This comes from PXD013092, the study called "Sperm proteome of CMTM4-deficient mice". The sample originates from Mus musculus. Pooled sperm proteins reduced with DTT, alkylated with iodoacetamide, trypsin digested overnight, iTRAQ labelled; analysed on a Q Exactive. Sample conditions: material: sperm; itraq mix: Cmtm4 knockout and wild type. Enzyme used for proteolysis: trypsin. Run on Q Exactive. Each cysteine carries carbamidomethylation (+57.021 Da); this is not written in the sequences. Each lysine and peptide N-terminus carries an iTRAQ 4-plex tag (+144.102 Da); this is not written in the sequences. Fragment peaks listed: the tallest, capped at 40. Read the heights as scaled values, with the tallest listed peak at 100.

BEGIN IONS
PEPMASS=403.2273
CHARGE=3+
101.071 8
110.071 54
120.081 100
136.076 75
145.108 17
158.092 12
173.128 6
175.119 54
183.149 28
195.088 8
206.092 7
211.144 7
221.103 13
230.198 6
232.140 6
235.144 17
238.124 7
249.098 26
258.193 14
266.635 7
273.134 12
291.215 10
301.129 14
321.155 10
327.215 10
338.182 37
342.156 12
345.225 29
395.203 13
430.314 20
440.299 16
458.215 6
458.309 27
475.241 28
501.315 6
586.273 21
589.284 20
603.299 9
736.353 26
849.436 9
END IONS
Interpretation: ISLFQHYR
Probability: 99%
Close rivals: n/a
Modified residues: only the fixed ones
Formula: C54[13C]3H86N15[15N]O13
Mass error: -2.5 ppm
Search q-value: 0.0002
Species: Mus musculus
Observed mass: 1206.660 Da
Residues whose order the peaks leave open: none
Identified fragments:
101.07 → Imm-Q
110.07 → Imm-H
120.08 → Imm-F
136.08 → Imm-Y
145.11 → cleaved tag
158.09 → y(1)-NH3
175.12 → y(1)
230.20 → a(1)
238.12 → y(3) 2+
258.19 → b(1)
273.13 → HY-CO internal
301.13 → HY internal
321.16 → y(2)-NH3
327.22 → b(2)-H2O
338.18 → y(2)
345.23 → b(2)
430.31 → a(3)
440.30 → b(3)-H2O
458.22 → y(3)-NH3
458.31 → b(3)
475.24 → y(3)
586.27 → y(4)-NH3
603.30 → y(4)